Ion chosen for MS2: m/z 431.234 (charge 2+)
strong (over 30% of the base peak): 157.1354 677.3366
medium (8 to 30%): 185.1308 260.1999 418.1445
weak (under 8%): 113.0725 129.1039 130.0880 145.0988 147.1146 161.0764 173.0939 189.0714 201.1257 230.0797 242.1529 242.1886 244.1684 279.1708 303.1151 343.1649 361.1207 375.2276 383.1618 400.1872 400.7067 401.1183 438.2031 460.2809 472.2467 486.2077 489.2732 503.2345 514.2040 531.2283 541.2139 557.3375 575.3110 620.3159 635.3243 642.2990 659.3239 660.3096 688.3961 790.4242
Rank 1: AIGMNDLK
Reliability: almost certain
Calculated monoisotopic mass: 860.4426 Da; Bonds covered: 7 of 7; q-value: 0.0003; Residues the ladder does not order: none
Labelled peaks: 157.1354 a2, 677.3366 y6, 260.1999 y2, 185.1308 b2, 418.1445 int GMND, 147.1146 y1, 489.2732 y4, 129.1039 y1-18, 375.2276 y3, 230.0797 int ND, 189.0714 int GM, 620.3159 y5, 242.1529 b3, 660.3096 y6-17, 130.0880 y1-17, 242.1886 y2-18, 161.0764 int GM-28, 303.1151 int GMN, 790.4242 y7, 343.1649 int NDL, 659.3239 y6-18, 361.1207 int MND, 472.2467 y4-17

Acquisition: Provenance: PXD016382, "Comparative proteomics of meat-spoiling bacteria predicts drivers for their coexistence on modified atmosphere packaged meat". Sample conditions: material: bacterial cells; medium: meat simulation medium; time: exponential growth phase. Proteolysis was carried out with trypsin. Instrument: Q Exactive HF-X, HCD.